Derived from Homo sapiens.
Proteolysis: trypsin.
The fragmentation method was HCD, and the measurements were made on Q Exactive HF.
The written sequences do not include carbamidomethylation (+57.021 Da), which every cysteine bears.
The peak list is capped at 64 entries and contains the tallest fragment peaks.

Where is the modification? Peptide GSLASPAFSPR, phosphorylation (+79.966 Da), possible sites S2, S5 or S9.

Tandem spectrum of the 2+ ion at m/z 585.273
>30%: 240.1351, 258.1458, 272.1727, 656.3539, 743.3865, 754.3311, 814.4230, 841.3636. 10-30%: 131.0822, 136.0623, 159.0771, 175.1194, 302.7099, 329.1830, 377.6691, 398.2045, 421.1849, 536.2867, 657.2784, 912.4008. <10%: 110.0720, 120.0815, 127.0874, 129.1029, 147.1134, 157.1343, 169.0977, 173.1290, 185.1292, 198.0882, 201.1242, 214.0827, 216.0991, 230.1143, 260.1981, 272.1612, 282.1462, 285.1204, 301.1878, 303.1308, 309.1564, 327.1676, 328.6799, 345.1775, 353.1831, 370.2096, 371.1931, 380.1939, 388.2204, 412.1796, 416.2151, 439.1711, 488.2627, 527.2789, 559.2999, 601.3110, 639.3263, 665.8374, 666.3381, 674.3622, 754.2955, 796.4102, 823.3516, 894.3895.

The assignment to S9 agrees with y6(2+) at 377.6691, y5 at 657.2784 and y6 at 754.3311, while the assignment to S5 does not. S9, not S2, is consistent with b3 at 258.1458, y6 at 754.3311 and y7 at 841.3636. The modification is located at S9, i.e. GSLASPAFS[Phospho]PR.

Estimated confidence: firm
Peak labels: imm F = 120.0815, int. AS-CO = 131.0822, int. LA-CO = 157.1343, int. AS = 159.0771, int. PA = 169.0977, int. SL-CO = 173.1290, y1 = 175.1194, int. LA = 185.1292, int. SL = 201.1242, b3-H2O = 240.1351, b3 = 258.1458, int. SLA = 272.1612, y2 = 272.1727, a4 = 301.1878, int. ASPA = 327.1676, y6-H3PO4(2+) = 328.6799, b4 = 329.1830, y6(2+) = 377.6691, a5 = 388.2204, b5-H2O = 398.2045, y7-H2O(2+) = 412.1796, b5 = 416.2151, y7(2+) = 421.1849, y3 = 439.1711, y4-H3PO4 = 488.2627, parent-H3PO4(2+) = 536.2867, y5-H3PO4 = 559.2999, y6-H3PO4 = 656.3539, y5 = 657.2784, y7-H3PO4 = 743.3865, y6 = 754.3311, y8-H3PO4 = 814.4230, y7-H2O = 823.3516, y7 = 841.3636, y8-H2O = 894.3895, y8 = 912.4008